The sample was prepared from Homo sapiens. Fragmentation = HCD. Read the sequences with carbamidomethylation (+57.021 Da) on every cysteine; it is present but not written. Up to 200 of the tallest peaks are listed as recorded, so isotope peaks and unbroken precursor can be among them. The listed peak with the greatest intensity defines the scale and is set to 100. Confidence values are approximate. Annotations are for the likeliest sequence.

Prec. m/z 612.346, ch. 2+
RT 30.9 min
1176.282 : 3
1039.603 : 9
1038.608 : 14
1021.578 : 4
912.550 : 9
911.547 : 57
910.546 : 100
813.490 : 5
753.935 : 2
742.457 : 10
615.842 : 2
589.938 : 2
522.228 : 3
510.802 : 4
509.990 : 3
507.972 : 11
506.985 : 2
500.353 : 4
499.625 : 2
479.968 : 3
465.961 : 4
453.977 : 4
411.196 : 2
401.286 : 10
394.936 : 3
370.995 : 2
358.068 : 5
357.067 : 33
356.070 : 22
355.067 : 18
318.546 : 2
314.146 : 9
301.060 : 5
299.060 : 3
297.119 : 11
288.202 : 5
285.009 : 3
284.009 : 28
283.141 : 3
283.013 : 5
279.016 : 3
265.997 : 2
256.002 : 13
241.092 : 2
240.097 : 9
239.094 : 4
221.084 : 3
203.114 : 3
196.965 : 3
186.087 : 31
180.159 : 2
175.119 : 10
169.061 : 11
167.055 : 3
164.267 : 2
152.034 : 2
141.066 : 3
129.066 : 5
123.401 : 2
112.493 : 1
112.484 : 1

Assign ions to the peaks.
y1 +R = 175.119, y2 +I = 288.202, y3 +I = 401.286, y4 +V = 500.353, y6 +NQ = 742.457, y7 +A = 813.490, y8 +P = 910.546, y9 +Q = 1038.608, b2 +GQ = 186.087, b3 +Q = 314.146, b4 +P = 411.196, y9-NH3 = 1021.578, b2-NH3 = 169.061, b3-NH3 = 297.119, internal PAN = 283.141, y8 isotope = 911.547, y8 2nd isotope = 912.550, y9 isotope = 1039.603

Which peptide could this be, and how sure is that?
{"GQQPANQVIIR": "99%"}

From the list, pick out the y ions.
y1, y2, y3, y4, y6, y7, y8 and y9.

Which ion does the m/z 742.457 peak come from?
That's y6 at m/z 742.457, in other words the last 6 residues (NQVIIR), charge 1+.

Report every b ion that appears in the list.
b2, b3 and b4.